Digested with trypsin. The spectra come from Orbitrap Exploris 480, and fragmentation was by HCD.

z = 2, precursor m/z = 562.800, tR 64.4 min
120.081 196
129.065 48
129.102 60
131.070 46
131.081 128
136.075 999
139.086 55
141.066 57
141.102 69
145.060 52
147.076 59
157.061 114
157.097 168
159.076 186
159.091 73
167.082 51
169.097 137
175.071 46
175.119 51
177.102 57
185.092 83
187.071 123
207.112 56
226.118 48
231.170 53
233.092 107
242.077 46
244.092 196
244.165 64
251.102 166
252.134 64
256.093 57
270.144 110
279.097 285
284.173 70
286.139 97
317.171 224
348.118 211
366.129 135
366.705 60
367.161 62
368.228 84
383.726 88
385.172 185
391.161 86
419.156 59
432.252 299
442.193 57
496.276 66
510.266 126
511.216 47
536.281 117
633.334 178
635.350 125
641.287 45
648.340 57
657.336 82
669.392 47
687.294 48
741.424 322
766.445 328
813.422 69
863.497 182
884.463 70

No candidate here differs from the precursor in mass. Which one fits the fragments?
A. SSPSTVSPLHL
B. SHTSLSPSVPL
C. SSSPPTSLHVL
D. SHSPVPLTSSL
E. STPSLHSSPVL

C, that is, SSSPPTSLHVL. Matched b and y ions by option: 3 for A, 0 for B, 8 for C, 0 for D and 2 for E.

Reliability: 0.99
Assigned peaks:
| m/z | ion |
|---|---|
| 147.076 | a_2 |
| 157.061 | b_2-H2O |
| 175.071 | b_2 |
| 231.170 | y_2 |
| 244.092 | b_3-H2O |
| 368.228 | y_3 |
| 383.726 | y_7++ |
| 432.252 | y_8++ |
| 669.392 | y_6 |
| 766.445 | y_7 |
| 863.497 | y_8 |